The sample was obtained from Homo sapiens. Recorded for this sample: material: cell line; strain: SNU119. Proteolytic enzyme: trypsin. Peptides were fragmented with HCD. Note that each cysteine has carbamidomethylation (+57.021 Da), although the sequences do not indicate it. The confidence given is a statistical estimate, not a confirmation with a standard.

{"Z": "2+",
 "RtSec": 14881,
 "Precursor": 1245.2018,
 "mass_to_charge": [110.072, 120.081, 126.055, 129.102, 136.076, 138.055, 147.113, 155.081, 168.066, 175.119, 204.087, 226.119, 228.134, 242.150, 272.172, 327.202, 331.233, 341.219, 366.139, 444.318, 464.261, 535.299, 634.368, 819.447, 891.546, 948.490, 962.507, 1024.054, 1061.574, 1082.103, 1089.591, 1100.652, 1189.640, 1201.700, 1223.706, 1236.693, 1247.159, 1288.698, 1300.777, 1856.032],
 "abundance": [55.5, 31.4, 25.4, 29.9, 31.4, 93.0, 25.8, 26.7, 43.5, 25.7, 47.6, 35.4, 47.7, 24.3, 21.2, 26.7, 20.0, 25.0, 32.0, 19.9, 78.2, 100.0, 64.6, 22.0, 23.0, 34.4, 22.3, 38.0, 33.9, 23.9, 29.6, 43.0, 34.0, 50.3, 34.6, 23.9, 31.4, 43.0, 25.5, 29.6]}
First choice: (+43.01)-AIVHAVGQELQVTGPFNLQLIAK 99%
Mods: carbamylation on the N-terminus | Calculated mass: 2488.3802 Da | Precursor mass error: +3.6 ppm | Matched intensity: 64% | Taxon: Homo sapiens | Order not shown by the fragments: A1-I2, G7-Q8, G14-Q19, I21-A22
Ions assigned:
ion	m/z
imm. H	110.072
imm. F	120.081
y1-H2O	129.102
y1	147.113
int. GP	155.081
b2	228.134
int. LQ	242.150
b3	327.202
y3	331.233
int. LQV	341.219
y4	444.318
b4	464.261
b5	535.299
b6	634.368
b8	819.447
b9	948.490
b10	1061.574
y20++	1082.103
y10	1100.652
b11	1189.640
y11	1201.700
p-NH3++	1236.693
b12	1288.698
y12	1300.777
y17	1856.032